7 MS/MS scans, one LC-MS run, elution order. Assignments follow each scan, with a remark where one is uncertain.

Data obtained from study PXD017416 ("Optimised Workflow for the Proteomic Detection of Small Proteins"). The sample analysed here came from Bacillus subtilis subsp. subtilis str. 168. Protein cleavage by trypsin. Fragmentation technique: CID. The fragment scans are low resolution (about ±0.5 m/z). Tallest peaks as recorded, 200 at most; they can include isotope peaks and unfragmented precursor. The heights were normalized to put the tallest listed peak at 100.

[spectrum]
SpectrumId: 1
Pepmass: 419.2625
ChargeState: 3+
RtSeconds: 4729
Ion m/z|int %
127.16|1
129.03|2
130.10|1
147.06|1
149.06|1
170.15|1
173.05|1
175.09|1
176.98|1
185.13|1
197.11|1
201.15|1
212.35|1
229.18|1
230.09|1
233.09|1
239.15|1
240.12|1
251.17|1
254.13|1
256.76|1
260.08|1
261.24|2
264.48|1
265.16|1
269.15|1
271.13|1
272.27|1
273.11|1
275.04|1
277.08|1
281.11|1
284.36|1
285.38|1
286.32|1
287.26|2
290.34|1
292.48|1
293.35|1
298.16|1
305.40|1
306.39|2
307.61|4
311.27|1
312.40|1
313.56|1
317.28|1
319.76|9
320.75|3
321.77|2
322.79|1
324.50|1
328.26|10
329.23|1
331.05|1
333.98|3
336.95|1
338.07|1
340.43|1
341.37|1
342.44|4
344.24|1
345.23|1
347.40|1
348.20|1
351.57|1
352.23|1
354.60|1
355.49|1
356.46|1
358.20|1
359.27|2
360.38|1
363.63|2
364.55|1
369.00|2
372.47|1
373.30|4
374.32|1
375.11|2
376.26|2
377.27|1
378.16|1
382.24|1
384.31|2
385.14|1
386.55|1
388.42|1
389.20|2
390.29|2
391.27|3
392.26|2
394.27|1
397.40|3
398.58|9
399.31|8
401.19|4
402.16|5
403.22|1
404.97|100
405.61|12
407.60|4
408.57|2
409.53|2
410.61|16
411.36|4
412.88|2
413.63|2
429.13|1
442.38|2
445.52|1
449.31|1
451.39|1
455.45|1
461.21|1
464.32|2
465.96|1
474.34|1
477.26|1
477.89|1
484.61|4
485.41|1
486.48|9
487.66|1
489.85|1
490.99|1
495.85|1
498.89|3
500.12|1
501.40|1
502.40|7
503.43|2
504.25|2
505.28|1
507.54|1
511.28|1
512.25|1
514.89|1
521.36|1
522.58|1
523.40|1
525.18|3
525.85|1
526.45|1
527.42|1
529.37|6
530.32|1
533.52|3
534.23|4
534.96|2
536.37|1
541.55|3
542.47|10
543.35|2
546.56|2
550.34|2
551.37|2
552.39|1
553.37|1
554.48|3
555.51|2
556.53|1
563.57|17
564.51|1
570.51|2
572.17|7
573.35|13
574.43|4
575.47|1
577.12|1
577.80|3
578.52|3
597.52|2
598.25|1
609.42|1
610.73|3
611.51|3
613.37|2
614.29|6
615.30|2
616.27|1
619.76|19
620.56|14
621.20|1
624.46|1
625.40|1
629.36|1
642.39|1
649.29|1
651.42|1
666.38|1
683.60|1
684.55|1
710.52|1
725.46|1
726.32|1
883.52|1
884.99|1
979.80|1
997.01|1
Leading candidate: (carb)-LKREIAEILK
Probability: 0.70
Other contenders: LK(carb)REIAEILK - 0.15
Protein: Small ribosomal subunit protein uS8 (rpsH, P12879)
Fragment matches, assuming the first: 287.26 (y(5)++); 342.44 (b(5)++); 373.30 (y(3)); 374.32 (y(3) isotope); 442.38 (b(7)++); 486.48 (y(8)++); 498.89 (b(8)++); 502.40 (y(4)); 503.43 (y(4) isotope); 550.34 (y(9)++); 570.51 (b(4)); 573.35 (y(5)); 574.43 (y(5) isotope)

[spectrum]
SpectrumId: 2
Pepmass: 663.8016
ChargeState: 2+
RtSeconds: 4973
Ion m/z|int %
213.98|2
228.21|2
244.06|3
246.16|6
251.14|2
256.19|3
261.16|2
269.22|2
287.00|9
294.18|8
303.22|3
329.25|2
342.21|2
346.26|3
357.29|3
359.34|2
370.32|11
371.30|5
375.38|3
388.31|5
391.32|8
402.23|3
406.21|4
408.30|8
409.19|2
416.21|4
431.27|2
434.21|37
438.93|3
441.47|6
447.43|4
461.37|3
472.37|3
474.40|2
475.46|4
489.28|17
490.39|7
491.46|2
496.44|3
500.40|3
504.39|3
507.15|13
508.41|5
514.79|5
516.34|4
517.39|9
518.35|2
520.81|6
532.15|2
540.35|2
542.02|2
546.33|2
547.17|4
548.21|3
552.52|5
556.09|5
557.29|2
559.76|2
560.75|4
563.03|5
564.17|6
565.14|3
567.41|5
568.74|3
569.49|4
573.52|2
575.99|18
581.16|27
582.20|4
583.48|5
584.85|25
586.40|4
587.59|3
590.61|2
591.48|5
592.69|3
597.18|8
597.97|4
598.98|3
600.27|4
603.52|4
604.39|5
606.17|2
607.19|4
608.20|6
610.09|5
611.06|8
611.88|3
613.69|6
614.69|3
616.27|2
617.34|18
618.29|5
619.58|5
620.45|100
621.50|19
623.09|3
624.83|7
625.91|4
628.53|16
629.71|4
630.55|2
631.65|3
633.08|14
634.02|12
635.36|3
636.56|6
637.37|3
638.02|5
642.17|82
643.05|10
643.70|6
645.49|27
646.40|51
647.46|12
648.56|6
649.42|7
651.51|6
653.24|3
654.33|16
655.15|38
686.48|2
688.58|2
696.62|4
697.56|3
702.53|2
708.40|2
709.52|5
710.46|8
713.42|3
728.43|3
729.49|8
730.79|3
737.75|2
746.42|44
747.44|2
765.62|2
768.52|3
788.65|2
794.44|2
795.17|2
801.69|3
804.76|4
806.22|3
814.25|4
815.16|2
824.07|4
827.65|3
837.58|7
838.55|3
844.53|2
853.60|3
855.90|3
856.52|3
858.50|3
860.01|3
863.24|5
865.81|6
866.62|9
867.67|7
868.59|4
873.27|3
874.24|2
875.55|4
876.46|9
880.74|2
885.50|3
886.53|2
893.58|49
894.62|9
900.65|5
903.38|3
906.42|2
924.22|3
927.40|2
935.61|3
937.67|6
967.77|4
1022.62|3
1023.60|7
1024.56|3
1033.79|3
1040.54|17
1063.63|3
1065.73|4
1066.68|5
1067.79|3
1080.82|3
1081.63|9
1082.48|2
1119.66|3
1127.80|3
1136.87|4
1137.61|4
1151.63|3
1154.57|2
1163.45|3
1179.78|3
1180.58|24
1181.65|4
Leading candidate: (carb)-DQFFEQNEVK
Probability: 0.80
Fragment matches: 287.00 (b(2)); 406.21 (a(3)); 416.21 (b(3)-H2O); 434.21 (b(3)); 489.28 (y(4)); 490.39 (y(4) isotope); 575.99 (y(9)-H2O++); 581.16 (b(4)); 582.20 (b(4) isotope); 584.85 (y(9)++); 617.34 (y(5)); 618.29 (y(5) isotope); 655.15 (precursor-H2O++); 710.46 (b(5)); 728.43 (y(6)-H2O); 746.42 (y(6)); 747.44 (y(6) isotope); 876.46 (y(7)-NH3); 893.58 (y(7)); 894.62 (y(7) isotope); 1040.54 (y(8)); 1163.45 (b(9)-NH3); 1180.58 (b(9)); 1181.65 (b(9) isotope)

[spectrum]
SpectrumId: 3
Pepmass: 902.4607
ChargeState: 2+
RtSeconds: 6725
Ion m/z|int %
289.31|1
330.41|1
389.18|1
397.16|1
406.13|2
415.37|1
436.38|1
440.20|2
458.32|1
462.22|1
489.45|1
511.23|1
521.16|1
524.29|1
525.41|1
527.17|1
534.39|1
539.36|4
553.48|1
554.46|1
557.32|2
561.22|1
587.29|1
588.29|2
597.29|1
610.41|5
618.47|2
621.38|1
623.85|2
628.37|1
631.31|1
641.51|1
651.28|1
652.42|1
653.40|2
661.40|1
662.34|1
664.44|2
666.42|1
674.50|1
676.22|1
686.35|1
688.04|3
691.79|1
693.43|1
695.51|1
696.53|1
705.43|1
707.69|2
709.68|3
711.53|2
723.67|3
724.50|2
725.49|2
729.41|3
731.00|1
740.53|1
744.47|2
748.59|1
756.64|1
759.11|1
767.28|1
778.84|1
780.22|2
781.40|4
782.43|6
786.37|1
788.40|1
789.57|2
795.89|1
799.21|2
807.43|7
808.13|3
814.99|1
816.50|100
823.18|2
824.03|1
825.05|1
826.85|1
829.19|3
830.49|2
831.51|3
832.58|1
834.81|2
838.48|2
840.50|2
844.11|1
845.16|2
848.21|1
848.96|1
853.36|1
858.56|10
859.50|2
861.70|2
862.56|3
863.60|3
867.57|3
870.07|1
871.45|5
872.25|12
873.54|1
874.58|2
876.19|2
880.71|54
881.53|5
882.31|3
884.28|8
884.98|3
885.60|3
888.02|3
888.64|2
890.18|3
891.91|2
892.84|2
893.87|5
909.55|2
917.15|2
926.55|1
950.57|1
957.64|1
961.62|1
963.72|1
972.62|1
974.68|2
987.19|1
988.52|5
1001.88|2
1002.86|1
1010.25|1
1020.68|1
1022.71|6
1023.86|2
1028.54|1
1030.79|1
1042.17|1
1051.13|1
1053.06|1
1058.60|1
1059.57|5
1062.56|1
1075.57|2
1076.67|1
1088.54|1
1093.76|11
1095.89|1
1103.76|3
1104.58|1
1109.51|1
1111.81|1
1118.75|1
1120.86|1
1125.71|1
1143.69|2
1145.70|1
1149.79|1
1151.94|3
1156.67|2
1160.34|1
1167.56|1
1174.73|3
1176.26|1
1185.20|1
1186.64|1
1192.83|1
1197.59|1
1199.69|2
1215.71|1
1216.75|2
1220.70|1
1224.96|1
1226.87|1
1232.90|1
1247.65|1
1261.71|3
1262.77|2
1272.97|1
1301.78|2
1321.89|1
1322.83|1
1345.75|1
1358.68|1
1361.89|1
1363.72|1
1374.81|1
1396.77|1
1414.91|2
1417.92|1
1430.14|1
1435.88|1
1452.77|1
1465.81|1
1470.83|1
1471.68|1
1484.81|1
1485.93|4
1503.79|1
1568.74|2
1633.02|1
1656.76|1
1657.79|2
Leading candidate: (carb)-EPVQDVAIQYEGTIAK
Probability: 0.90
PTMs: carbamylation on the N-terminus; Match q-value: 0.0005; Protein: D-3-phosphoglycerate dehydrogenase (serA, P35136); Order not fixed by the main ion series: P2-V6, Y10-A15
Fragment matches: 711.53 (b(6)); 781.40 (y(7)); 782.43 (b(7)); 816.50 (y(15)++); 867.57 (a(8)); 909.55 (y(8)); 1022.71 (y(9)); 1023.86 (y(9) isotope); 1093.76 (y(10)); 1174.73 (y(11)-H2O); 1568.74 (b(14)-H2O); 1657.79 (b(15))

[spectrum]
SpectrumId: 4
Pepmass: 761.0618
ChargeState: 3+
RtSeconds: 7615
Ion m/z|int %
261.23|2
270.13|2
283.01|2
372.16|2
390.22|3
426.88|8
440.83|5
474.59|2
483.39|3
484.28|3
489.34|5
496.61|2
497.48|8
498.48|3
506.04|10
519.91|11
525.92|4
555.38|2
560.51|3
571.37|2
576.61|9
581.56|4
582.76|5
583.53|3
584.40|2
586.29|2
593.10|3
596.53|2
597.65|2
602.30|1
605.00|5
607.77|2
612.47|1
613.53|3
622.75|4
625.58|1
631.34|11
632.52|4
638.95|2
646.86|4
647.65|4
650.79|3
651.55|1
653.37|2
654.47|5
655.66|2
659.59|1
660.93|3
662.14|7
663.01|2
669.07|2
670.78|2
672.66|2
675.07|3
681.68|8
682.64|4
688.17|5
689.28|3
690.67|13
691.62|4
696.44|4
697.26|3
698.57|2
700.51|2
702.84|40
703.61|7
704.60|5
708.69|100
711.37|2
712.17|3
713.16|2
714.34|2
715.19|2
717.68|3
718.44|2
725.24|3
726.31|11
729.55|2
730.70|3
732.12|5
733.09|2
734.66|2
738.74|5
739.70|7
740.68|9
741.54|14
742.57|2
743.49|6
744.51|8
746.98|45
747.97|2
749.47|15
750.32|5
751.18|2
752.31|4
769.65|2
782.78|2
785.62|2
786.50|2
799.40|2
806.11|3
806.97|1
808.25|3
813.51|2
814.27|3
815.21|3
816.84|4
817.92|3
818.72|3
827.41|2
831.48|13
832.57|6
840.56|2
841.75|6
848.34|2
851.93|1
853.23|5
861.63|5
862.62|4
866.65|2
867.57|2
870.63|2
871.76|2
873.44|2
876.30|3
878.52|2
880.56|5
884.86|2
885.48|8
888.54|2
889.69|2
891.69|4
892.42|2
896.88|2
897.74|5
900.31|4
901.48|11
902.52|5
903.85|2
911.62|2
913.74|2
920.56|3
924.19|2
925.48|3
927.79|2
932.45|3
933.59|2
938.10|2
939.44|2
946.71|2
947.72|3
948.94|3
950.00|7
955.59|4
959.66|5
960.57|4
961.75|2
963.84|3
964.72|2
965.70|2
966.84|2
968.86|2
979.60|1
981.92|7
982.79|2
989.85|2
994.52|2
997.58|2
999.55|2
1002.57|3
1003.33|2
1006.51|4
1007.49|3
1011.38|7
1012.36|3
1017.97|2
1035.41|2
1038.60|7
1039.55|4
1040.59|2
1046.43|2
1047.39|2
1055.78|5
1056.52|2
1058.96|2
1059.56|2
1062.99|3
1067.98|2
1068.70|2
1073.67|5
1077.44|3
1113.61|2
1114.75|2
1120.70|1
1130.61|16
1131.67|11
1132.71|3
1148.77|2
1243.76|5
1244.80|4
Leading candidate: no peptide assigned

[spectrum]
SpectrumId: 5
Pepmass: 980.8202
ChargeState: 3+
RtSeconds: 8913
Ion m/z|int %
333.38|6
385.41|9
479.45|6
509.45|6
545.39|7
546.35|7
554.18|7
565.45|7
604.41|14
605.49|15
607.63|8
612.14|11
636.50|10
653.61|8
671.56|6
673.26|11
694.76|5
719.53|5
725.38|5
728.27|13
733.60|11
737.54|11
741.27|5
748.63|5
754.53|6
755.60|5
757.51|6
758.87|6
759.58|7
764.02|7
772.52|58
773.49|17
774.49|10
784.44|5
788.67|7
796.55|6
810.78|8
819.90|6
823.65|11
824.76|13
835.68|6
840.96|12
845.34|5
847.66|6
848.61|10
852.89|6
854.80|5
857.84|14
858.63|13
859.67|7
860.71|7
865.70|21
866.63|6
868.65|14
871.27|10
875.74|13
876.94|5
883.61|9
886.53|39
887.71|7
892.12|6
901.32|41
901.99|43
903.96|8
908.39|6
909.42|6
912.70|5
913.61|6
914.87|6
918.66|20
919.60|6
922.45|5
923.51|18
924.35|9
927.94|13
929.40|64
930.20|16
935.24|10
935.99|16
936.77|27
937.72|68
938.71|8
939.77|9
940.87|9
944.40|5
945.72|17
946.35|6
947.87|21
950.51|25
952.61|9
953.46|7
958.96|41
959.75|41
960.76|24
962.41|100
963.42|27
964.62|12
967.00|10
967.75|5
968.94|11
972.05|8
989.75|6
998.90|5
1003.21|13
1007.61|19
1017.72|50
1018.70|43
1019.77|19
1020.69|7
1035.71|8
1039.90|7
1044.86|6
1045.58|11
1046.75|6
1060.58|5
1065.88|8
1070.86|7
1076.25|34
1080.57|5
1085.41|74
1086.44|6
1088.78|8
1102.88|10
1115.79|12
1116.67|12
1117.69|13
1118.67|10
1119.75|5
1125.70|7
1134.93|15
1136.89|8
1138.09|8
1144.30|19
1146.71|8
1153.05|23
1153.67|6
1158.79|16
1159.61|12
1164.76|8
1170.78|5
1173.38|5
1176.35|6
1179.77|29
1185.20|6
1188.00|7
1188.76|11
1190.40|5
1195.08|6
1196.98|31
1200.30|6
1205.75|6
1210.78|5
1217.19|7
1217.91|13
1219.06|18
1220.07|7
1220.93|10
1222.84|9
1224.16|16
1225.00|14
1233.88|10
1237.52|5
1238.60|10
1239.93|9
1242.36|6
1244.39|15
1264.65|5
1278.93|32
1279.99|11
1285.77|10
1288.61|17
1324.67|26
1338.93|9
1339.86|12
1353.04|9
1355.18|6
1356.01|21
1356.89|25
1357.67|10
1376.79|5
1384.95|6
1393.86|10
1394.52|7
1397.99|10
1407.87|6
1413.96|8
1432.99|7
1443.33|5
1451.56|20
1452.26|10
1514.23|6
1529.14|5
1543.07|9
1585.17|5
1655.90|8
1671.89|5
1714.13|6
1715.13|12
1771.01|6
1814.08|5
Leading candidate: (carb)-EVLC(cam)QVPISTKEDIDYAAQTAAEAFK
Probability: 0.75
Fragment matches: 385.41 (b(3)); 545.39 (b(4)); 565.45 (y(5)); 636.50 (y(6)); 719.53 (y(7)-H2O); 737.54 (y(7)); 754.53 (b(6)-H2O); 772.52 (b(6)); 773.49 (b(6) isotope); 848.61 (y(8)-NH3); 865.70 (y(8)); 866.63 (y(8) isotope); 918.66 (y(9)-H2O); 919.60 (y(9)-H2O isotope); 936.77 (y(9) or y(17)++); 1003.21 (b(17)++); 1007.61 (y(10)); 1076.25 (y(20)-H2O++); 1085.41 (y(20)++); 1102.88 (b(19)++); 1134.93 (y(21)++); 1188.76 (b(21)++); 1224.16 (b(22)++); 1278.93 (y(23)++); 1285.77 (y(12)); 1384.95 (y(25)++); 1397.99 (b(25)++); 1543.07 (b(13)); 1655.90 (b(14))

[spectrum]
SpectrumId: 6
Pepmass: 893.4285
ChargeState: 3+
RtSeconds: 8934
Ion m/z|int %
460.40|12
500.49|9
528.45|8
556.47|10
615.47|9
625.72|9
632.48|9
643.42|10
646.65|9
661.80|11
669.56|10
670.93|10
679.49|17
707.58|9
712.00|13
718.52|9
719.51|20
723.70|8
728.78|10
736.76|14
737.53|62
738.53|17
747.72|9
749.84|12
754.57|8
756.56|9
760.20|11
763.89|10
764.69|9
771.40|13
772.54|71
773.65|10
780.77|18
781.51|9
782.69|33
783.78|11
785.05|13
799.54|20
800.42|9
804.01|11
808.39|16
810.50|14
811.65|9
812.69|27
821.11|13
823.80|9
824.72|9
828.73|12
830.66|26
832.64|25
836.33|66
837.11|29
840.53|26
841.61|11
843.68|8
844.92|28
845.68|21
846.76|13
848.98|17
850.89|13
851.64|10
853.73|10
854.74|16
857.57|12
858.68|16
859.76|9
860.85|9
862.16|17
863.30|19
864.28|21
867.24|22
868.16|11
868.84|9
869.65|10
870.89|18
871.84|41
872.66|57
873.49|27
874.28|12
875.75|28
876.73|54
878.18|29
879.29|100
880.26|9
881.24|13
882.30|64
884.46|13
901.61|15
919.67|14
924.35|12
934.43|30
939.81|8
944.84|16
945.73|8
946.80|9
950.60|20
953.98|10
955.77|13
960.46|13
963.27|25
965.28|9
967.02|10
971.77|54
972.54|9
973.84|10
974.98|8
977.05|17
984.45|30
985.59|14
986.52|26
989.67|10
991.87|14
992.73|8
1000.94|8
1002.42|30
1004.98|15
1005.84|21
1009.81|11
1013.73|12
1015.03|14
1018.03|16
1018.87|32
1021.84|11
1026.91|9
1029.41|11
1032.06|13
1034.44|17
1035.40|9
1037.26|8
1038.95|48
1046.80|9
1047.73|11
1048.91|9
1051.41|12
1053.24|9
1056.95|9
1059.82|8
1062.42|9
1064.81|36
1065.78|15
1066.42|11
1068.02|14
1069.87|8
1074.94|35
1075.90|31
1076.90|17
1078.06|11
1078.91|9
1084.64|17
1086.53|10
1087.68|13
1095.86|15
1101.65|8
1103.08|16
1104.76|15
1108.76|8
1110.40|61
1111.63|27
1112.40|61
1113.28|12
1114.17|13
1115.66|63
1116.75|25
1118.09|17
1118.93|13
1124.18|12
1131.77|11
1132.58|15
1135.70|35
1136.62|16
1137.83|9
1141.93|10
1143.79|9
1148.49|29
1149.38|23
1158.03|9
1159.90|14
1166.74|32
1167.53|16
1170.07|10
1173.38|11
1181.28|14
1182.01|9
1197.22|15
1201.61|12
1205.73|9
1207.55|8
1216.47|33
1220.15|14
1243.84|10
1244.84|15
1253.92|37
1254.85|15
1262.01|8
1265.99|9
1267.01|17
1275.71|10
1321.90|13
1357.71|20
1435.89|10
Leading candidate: (carb)-GGYC(cam)RYTTIQNWANNVYNLVTK
Probability: 0.70
Fragment matches: 460.40 (y(4)); 737.53 (y(6)); 738.53 (y(6) isotope); 772.54 (b(12)++); 782.69 (y(13)++); 836.33 (y(7)); 950.60 (y(8)); 971.77 (b(16)++); 1002.42 (b(8)); 1021.84 (y(17)++); 1053.24 (b(17)++); 1064.81 (y(9)); 1065.78 (y(9) isotope); 1110.40 (b(18)++); 1115.66 (b(9)); 1116.75 (b(9) isotope); 1135.70 (y(10)); 1136.62 (y(10) isotope); 1166.74 (b(19)++); 1216.47 (b(20)++); 1357.71 (b(11)); 1435.89 (y(12))

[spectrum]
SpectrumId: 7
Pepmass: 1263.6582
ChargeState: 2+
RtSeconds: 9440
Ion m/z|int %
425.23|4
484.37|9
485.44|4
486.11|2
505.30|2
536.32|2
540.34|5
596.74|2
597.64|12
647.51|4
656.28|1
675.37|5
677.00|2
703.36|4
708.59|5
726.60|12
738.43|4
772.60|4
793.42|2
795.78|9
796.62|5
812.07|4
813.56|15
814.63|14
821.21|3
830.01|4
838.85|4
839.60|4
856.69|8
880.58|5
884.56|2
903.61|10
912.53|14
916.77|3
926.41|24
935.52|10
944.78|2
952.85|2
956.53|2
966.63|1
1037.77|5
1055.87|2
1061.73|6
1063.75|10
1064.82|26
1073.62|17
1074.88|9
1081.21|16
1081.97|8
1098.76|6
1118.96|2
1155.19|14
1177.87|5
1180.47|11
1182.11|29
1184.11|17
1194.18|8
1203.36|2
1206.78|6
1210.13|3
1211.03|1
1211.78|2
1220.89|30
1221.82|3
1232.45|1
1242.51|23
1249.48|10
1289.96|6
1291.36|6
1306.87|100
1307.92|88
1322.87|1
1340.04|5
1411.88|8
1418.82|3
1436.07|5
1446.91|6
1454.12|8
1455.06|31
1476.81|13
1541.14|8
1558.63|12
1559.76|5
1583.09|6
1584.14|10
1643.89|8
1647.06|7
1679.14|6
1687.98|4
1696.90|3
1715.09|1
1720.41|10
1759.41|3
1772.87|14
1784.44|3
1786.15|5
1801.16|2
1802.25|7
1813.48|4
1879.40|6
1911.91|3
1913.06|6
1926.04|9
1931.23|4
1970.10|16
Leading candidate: (carb)-DLVILESMEFPEPVIDVAIEPK
Probability: 0.90
PTMs: carbamylation on the N-terminus; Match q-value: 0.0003; Protein: Elongation factor G (fusA, P80868); Order not fixed by the main ion series: D1-I4, P11-E12, P13-V14, I15-V17, A18-K22
Fragment matches: 484.37 (b(4)); 485.44 (b(4) isotope); 540.34 (y(5)-NH3); 597.64 (b(5)); 708.59 (b(6)-H2O); 726.60 (b(6)); 813.56 (b(7)); 884.56 (y(8)); 966.63 (y(9)-NH3); 1063.75 (y(10)-NH3); 1073.62 (b(9)); 1220.89 (b(10)); 1221.82 (b(10) isotope); 1306.87 (y(12)); 1307.92 (y(12) isotope); 1418.82 (a(12)); 1446.91 (b(12)); 1454.12 (y(13)); 1583.09 (y(14)); 1696.90 (y(15)-NH3); 1801.16 (y(16)); 1913.06 (y(17)-NH3); 1970.10 (b(17))